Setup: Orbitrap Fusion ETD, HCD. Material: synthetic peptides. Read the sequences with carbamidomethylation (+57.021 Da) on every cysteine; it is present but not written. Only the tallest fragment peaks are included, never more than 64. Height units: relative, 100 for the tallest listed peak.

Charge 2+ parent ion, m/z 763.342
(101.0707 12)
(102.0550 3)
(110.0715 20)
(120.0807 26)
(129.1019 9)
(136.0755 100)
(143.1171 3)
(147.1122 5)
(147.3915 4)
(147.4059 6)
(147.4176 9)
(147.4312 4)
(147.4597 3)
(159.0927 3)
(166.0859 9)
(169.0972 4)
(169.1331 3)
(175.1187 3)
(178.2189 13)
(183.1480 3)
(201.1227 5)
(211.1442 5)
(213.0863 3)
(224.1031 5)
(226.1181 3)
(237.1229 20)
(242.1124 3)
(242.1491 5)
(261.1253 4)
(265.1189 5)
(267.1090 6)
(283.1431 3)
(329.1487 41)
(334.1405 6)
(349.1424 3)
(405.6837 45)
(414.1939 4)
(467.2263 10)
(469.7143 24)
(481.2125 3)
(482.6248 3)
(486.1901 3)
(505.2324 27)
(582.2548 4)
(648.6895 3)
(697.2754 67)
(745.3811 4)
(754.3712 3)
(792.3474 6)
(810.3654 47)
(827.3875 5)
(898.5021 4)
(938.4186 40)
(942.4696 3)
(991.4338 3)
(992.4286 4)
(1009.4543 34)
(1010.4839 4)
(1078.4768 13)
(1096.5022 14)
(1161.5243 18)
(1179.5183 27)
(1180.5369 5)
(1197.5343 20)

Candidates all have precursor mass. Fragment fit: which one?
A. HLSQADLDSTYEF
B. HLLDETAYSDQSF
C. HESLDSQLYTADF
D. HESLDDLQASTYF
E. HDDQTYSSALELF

D = HESLDDLQASTYF.

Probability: 0.99
Identified fragments:
101.0707 → Q immonium
102.0550 → E immonium
110.0715 → H immonium
120.0807 → F immonium
136.0755 → Y immonium
166.0859 → y1+
201.1227 → internal SL
237.1229 → internal TY-CO
242.1491 → internal LQ
265.1189 → internal TY
267.1090 → b2+
329.1487 → y2+
349.1424 → b6++
405.6837 → b7++
467.2263 → b4+
469.7143 → b8++
505.2324 → b9++
582.2548 → b5+
697.2754 → b6+
792.3474 → b7-H2O+
810.3654 → b7+
938.4186 → b8+
992.4286 → b9-NH3+
1009.4543 → b9+
1078.4768 → b10-H2O+
1179.5183 → b11-H2O+
1180.5369 → b11-H2O+ iso1
1197.5343 → b11+